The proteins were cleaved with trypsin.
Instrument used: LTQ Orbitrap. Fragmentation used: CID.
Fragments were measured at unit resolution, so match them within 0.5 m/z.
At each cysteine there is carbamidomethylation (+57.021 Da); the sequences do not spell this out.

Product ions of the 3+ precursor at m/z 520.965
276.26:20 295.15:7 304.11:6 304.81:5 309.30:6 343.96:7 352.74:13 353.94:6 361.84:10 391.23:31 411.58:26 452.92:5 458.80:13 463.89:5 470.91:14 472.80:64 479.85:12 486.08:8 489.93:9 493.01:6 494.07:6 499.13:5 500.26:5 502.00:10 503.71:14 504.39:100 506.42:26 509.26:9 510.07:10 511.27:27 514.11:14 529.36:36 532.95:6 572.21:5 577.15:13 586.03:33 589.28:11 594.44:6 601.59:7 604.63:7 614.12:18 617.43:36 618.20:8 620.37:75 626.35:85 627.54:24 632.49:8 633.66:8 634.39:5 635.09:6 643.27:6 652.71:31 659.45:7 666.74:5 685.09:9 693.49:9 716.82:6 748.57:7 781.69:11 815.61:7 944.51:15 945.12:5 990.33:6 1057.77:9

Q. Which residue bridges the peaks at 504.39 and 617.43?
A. The gap equals 113.04 and corresponds to leucine or isoleucine (L/I), which has a residue mass of 113.08.

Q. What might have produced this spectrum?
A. LRVPLSDYIIDTR, 0.99

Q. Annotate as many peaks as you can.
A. 276.26: y2, 309.30: y5²⁺, 391.23: y3, 472.80: b8²⁺, 504.39: y4, 529.36: b9²⁺, 577.15: b10-H2O²⁺, 586.03: b10²⁺, 617.43: y5, 634.39: b11-H2O²⁺, 685.09: b12-H2O²⁺, 944.51: b8, 1057.77: b9